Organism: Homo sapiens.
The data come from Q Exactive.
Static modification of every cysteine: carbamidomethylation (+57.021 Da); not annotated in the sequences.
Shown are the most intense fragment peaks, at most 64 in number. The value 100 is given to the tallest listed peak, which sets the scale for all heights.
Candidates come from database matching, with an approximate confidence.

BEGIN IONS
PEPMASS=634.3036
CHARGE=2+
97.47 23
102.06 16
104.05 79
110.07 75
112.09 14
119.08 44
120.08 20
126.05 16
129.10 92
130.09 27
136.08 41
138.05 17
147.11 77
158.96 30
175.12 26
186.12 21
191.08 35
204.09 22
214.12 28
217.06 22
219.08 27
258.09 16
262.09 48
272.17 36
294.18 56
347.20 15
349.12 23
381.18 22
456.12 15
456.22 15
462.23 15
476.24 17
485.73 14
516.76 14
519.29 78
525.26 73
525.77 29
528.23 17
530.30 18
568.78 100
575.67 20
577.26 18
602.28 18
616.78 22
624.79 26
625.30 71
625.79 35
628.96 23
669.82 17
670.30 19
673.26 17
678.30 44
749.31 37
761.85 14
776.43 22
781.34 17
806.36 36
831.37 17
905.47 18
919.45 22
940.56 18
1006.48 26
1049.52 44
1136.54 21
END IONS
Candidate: MSGSEKEPQFK (confidence 90%); [Acetyl]-IPSFM[Oxidation]DGLSSR (confidence 5%)
Modifications: none; Calculated mass: 1266.5914 Da; Share of listed intensity explained: 49%; Order not fixed by the main ion series: G3-S4, K6-E7, P8-Q9
Identified fragments, taking the likeliest candidate:
y1: 147.11
y2: 294.18
y4: 519.29
y6: 776.43
y7: 905.47
y9: 1049.52
y9 2+: 525.26
y10: 1136.54
y10 2+: 568.78
b2: 219.08
b7: 749.31
y1-H2O: 129.10
y1-NH3: 130.09
y9-NH3 2+: 516.76
b3-H2O: 258.09
a2: 191.08
prec-H2O 2+: 625.30
prec-NH3 2+: 625.79
E immonium: 102.06
M immonium: 104.05
F immonium: 120.08
y9 2+ isotope: 525.77